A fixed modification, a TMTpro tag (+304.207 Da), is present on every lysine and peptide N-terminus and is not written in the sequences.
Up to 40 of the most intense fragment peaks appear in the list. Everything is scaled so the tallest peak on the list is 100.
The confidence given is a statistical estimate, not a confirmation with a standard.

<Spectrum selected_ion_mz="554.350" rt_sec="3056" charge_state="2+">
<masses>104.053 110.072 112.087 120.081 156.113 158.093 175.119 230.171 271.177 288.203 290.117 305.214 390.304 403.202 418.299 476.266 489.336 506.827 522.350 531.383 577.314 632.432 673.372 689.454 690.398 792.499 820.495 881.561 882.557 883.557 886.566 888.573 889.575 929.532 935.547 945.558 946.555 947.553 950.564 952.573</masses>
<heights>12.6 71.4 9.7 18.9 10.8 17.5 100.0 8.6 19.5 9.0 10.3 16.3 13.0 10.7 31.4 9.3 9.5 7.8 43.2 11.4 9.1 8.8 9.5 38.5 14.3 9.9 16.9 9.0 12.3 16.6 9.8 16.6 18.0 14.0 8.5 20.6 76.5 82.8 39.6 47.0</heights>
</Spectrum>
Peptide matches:
1. ILTGMLR: 0.50
2. LITGMLR: 0.50
Measured neutral mass: 1106.685 Da
Interpreted peaks (top candidate): 175.119 is y1, 689.454 is b4, 418.299 is b1, 271.177 is y2-NH3, 158.093 is y1-NH3, 820.495 is b5, 305.214 is tag ion, 690.398 is y6, 390.304 is a1, 104.053 is Imm-M, 531.383 is b2, 403.202 is internal LTGM, 290.117 is internal TGM, 792.499 is a5, 112.087 is Imm-R-NH3, 673.372 is y6-NH3, 476.266 is y4, 577.314 is y5, 288.203 is y2, 632.432 is b3

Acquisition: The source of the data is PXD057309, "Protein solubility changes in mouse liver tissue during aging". Derived from Mus musculus. Sample details: run type: fraction series; material: liver; fraction: 15. Digestion protease: trypsin. Fragmentation by HCD; spectra measured on Orbitrap Exploris 480.